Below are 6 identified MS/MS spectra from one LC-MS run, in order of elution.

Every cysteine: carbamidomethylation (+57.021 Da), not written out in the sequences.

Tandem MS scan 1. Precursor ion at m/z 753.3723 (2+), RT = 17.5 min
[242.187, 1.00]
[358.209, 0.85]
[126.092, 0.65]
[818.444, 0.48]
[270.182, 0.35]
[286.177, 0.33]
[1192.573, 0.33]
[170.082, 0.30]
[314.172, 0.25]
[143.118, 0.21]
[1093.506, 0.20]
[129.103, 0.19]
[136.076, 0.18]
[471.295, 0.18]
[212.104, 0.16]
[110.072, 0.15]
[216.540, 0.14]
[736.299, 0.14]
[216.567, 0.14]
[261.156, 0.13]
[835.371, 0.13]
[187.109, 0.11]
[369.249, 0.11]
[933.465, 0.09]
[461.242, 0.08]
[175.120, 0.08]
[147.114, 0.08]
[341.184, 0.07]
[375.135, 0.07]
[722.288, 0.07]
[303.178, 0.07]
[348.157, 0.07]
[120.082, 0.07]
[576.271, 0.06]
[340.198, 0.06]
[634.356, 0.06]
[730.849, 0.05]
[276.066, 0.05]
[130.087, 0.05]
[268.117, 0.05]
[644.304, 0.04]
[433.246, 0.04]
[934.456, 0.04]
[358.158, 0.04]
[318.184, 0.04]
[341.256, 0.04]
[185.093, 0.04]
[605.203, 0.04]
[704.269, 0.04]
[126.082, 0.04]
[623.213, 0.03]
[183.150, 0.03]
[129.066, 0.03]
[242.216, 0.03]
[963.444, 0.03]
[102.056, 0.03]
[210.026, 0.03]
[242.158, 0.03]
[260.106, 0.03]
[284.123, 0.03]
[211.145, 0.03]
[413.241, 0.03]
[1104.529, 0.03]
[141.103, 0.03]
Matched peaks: 147.114 -> y(1)+, 261.156 -> y(2)+, 358.209 -> y(3)+, 471.295 -> y(4)+, 634.356 -> y(5)+, 818.444 -> y(7)+, 933.465 -> y(8)+, 1093.506 -> y(9)+, 1192.573 -> y(10)+, 314.172 -> b(2)+, 413.241 -> b(3)+, 129.103 -> y(1)-H2O+, 130.087 -> y(1)-NH3+, 340.198 -> y(3)-H2O+, 341.184 -> y(3)-NH3+, 187.109 -> a(1)+, 286.177 -> a(2)+, 348.157 -> internal PSY, 375.135 -> internal VCD, 461.242 -> internal PSYL, 136.076 -> imm(Y), 934.456 -> y(8)+ M+1
Peptide: K[Malonyl]VVCDPSYLPNK
How sure: 99%
Competing matches: none in contention
Mods: malonylation on K1
Formula: C66H104N16O22S
Error: +4.6 ppm

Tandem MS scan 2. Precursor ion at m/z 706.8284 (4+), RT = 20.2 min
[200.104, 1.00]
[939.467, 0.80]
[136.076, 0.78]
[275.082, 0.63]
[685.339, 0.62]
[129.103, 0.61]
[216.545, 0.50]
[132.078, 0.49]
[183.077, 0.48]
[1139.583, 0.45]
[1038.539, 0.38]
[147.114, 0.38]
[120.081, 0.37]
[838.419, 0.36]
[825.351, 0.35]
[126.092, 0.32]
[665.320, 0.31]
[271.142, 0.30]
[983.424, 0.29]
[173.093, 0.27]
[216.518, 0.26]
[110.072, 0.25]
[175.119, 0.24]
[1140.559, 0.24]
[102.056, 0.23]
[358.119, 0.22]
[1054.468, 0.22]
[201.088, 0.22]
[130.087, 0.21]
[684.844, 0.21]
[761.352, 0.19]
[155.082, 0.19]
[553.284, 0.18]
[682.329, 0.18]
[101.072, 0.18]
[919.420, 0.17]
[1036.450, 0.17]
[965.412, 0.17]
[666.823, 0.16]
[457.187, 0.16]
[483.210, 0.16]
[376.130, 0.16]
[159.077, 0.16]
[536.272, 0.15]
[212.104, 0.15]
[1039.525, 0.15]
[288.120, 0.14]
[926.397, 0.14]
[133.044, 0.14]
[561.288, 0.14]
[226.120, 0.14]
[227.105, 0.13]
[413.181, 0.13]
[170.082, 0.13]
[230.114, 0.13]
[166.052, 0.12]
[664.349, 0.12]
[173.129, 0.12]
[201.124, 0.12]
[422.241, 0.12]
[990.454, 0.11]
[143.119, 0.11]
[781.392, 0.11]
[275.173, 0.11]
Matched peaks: 147.114 -> y(1)+, 536.272 -> y(4)+, 665.320 -> y(5)+, 825.351 -> y(6)+, 413.181 -> y(6)++, 926.397 -> y(7)+, 983.424 -> y(8)+, 1054.468 -> y(9)+, 200.104 -> b(2)+, 271.142 -> b(3)+, 129.103 -> y(1)-H2O+, 130.087 -> y(1)-NH3+, 761.352 -> y(6)-CH4SO+, 919.420 -> y(8)-CH4SO+, 965.412 -> y(8)-H2O+, 990.454 -> y(9)-CH4SO+, 1036.450 -> y(9)-H2O+, 183.077 -> b(2)-NH3+, 212.104 -> internal TAG-H2O, 230.114 -> internal TAG, 288.120 -> internal ETG, 101.072 -> imm(Q), 102.056 -> imm(E), 110.072 -> imm(H), 133.044 -> imm(C(cam)), 136.076 -> imm(Y)
Peptide: AQAETGEIK[Malonyl]GHYLNATAGTCEEM[Oxidation]IK
How sure: 90%
Competing matches: none in contention
Mods: malonylation on K9 and oxidation on M23
Formula: C117H186N32O45S2
Error: +5.4 ppm

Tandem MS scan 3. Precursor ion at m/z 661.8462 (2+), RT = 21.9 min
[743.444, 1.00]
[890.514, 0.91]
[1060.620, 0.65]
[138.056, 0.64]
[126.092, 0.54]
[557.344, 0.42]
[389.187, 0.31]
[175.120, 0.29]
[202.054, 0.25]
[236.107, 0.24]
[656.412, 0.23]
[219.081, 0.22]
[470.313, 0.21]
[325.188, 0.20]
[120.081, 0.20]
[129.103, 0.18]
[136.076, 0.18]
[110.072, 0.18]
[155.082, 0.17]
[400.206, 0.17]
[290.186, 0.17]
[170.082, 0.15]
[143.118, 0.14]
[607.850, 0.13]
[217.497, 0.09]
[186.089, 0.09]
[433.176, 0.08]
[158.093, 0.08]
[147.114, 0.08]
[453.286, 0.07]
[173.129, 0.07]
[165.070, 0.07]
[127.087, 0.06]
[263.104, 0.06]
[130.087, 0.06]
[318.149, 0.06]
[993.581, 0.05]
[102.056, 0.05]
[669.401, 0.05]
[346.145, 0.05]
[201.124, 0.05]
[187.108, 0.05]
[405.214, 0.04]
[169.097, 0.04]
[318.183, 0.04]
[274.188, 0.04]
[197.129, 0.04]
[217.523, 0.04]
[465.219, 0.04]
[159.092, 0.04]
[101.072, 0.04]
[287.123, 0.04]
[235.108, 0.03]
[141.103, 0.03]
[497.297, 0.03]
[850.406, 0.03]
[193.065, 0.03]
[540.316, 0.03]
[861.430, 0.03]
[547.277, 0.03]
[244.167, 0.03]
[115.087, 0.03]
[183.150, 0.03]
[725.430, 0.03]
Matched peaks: 175.120 -> y(1)+, 274.188 -> y(2)+, 470.313 -> y(4)+, 557.344 -> y(5)+, 656.412 -> y(6)+, 743.444 -> y(7)+, 890.514 -> y(8)+, 219.081 -> b(2)+, 433.176 -> b(3)+, 158.093 -> y(1)-NH3+, 453.286 -> y(4)-NH3+, 540.316 -> y(5)-NH3+, 725.430 -> y(7)-H2O+, 155.082 -> b(2)-CH4SO+, 120.081 -> imm(F)
Peptide: AM[Oxidation]K[Malonyl]FSVSPVVR
How sure: 99%
Competing matches: none in contention
Mods: oxidation on M2 and malonylation on K3
Formula: C58H95N15O18S
Error: +5.9 ppm

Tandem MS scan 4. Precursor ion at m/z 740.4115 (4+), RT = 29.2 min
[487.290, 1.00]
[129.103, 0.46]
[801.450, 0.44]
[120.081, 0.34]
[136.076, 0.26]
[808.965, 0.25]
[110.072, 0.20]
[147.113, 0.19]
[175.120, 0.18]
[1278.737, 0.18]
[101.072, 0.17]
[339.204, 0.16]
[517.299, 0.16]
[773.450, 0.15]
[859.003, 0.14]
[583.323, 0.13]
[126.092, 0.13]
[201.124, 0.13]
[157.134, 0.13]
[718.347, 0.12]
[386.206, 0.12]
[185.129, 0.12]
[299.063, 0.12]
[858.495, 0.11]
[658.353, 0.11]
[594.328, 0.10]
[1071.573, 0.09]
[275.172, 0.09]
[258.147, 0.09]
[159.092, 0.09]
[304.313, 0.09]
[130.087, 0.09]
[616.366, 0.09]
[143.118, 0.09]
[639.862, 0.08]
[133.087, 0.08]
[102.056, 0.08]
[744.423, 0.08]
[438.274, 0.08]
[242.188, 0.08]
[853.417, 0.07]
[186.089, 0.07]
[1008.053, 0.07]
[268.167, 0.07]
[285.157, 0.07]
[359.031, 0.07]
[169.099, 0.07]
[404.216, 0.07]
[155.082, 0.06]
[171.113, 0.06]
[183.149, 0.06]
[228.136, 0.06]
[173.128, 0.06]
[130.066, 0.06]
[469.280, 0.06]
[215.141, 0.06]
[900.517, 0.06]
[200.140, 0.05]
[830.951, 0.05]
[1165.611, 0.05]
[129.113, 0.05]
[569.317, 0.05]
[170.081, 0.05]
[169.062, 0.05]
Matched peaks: 147.113 -> y(1)+, 275.172 -> y(2)+, 404.216 -> y(3)+, 517.299 -> y(4)+, 616.366 -> y(5)+, 744.423 -> y(6)+, 801.450 -> y(7)+, 900.517 -> y(8)+, 1071.573 -> y(10)+, 185.129 -> b(2)+, 583.323 -> b(10)++, 1278.737 -> b(11)+, 639.862 -> b(11)++, 830.951 -> b(14)++, 129.103 -> y(1)-H2O+, 130.087 -> y(1)-NH3+, 258.147 -> y(2)-NH3+, 386.206 -> y(3)-H2O+, 157.134 -> a(2)+, 285.157 -> internal VQG, 101.072 -> imm(Q), 102.056 -> imm(E), 110.072 -> imm(H), 136.076 -> imm(Y)
Peptide: AIIKPQYVDHIPK[Malonyl]AVQGNVGQVLEQK
How sure: 98%
Competing matches: none in contention
Mods: malonylation on K13
Formula: C133H216N36O40
Error: +6.6 ppm

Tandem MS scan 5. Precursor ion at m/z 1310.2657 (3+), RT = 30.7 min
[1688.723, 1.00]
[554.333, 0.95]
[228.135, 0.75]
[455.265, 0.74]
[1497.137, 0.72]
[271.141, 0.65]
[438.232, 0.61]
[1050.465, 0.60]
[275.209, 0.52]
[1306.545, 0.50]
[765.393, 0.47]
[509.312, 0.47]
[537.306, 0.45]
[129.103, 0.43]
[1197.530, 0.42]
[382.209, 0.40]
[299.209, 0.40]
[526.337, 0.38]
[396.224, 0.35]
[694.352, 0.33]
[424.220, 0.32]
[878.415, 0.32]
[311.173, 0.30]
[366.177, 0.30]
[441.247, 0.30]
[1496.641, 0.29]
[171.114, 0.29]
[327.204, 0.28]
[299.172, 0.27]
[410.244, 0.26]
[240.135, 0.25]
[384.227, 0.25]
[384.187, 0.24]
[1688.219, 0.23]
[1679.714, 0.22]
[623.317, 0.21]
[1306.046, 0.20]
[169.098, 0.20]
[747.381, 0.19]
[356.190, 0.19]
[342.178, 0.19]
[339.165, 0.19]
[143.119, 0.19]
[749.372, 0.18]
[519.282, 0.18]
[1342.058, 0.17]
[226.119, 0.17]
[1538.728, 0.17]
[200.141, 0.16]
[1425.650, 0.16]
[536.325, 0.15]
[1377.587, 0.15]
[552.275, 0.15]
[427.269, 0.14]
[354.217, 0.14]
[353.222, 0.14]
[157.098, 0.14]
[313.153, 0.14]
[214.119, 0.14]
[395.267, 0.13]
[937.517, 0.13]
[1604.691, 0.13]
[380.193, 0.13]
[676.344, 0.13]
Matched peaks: 275.209 -> y(2)+, 519.282 -> y(4)+, 749.372 -> y(6)+, 878.415 -> y(7)+, 1050.465 -> y(9)+, 1197.530 -> y(10)+, 1425.650 -> y(12)+, 1538.728 -> y(13)+, 1306.046 -> y(23)++, 1496.641 -> y(28)++, 171.114 -> b(2)+, 228.135 -> b(3)+, 327.204 -> b(4)+, 441.247 -> b(5)+, 554.333 -> b(6)+, 937.517 -> b(11)+, 129.103 -> y(1)-H2O+, 1679.714 -> y(33)-NH3++, 424.220 -> b(5)-NH3+, 536.325 -> b(6)-H2O+, 537.306 -> b(6)-NH3+, 143.119 -> a(2)+, 200.141 -> a(3)+, 299.209 -> a(4)+, 526.337 -> a(6)+, 214.119 -> internal AAA, 226.119 -> internal PAG, 240.135 -> internal APA, 271.141 -> internal GVN, 311.173 -> internal APAA, 313.153 -> internal PAGS, 382.209 -> internal PAAAA, 384.187 -> internal PAGSA, 384.227 -> internal GVNL, 396.224 -> internal NLPA, 1306.545 -> y(23)++ M+1, 1497.137 -> y(28)++ M+1
Peptide: AVGVNLPAGSAPAAAAPADEAEDDDDLDLFGDETEEDKK
How sure: 90%
Competing matches: none in contention
Mods: none
Formula: C165H254N42O69
Error: +2.4 ppm

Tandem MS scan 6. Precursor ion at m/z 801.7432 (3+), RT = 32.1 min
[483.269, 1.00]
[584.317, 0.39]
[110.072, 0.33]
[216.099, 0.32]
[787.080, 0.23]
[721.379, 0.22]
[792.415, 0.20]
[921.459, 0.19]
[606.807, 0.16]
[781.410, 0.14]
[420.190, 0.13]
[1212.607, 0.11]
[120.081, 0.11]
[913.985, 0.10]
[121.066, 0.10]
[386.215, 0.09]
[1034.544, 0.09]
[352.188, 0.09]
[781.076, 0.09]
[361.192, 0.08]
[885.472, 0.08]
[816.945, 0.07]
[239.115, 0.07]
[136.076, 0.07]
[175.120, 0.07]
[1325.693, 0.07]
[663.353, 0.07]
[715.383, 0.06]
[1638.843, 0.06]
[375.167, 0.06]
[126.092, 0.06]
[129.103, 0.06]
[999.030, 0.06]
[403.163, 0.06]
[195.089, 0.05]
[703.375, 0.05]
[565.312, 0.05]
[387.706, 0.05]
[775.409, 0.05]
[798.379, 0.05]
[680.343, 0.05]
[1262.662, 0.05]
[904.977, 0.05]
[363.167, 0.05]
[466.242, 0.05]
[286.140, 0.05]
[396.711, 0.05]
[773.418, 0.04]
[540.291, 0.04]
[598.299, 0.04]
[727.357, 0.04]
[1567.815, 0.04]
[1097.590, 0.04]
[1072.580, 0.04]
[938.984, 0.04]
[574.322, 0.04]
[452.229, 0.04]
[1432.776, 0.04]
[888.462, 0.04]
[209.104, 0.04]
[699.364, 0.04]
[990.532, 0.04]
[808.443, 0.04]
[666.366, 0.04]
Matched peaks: 175.120 -> y(1)+, 386.215 -> y(4)+, 483.269 -> y(5)+, 584.317 -> y(6)+, 721.379 -> y(7)+, 361.192 -> y(7)++, 792.415 -> y(8)+, 396.711 -> y(8)++, 921.459 -> y(9)+, 1034.544 -> y(10)+, 574.322 -> y(11)++, 1262.662 -> y(12)+, 216.099 -> b(2)+, 363.167 -> b(3)+, 420.190 -> b(4)+, 727.357 -> b(7)+, 466.242 -> y(5)-NH3+, 352.188 -> y(7)-H2O++, 387.706 -> y(8)-H2O++, 452.229 -> y(9)-H2O++, 565.312 -> y(11)-H2O++, 403.163 -> b(4)-NH3+, 699.364 -> a(7)+, 195.089 -> internal GH, 209.104 -> internal AH, 239.115 -> internal HT, 110.072 -> imm(H), 120.081 -> imm(F)
Peptide: TNFGIGHSIK[Malonyl]DLLEAHTPPGGR
How sure: 99%
Competing matches: none in contention
Mods: malonylation on K10
Formula: C105H163N31O34
Error: +4.1 ppm

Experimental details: Biological source: Zea mays. Qualitative survey of lysine malonylation in maize young leaves. Leaf protein pooled from three plants was digested, fractionated and enriched with an anti-malonyllysine antibody, then analysed by LC-MS/MS to map malonylation sites; there is no comparison between conditions. Sample conditions: strain: Qingnong-11; material: young leaves; time: four-leaf stage; setting: greenhouse, 25 °C; extract: anti-malonyllysine antibody enrichment of tryptic peptides. The protease here was trypsin. The measurements used Q Exactive Plus as the mass spectrometer and HCD for fragmentation.